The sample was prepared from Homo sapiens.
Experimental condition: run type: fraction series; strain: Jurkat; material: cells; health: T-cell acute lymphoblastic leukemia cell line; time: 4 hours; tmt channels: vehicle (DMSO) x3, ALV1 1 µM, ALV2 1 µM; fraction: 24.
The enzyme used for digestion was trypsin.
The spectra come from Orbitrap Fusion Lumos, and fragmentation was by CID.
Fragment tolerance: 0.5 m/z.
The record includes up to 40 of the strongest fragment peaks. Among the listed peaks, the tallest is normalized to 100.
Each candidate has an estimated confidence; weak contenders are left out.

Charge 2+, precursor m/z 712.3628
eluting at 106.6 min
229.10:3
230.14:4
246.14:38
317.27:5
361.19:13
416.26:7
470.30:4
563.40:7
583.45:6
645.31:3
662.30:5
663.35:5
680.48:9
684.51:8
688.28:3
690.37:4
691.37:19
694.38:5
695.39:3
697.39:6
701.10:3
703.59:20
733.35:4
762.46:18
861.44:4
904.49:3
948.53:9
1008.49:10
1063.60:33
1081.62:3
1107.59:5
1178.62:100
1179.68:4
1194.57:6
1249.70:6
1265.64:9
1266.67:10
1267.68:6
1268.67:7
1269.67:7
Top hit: [+229.1629]-SVFQAWDDAR - 99%
Molecular formula: C61[13C]4H95N16[15N]O19; Theoretical neutral mass: 1422.7095 Da; Mass error: +1.1 ppm; Share of listed intensity explained: 74%; Bond coverage: 9 of 9; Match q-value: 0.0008; Source protein: ATP-dependent RNA helicase A (DHX9, Q08211); Measured neutral mass: 1422.711 Da; Specificity: one end was not made by the enzyme
Marked peaks:
  229.10 y2-NH3
  246.14 y2
  317.27 b1
  361.19 y3
  416.26 b2
  563.40 b3
  645.31 y5-NH3
  662.30 y5
  691.37 b4
  703.59 precursor-H2O^2+
  733.35 y6
  762.46 b5
  861.44 y7
  948.53 b6
  1008.49 y8
  1063.60 b7
  1107.59 y9
  1178.62 b8
  1179.68 b8 13C
  1249.70 b9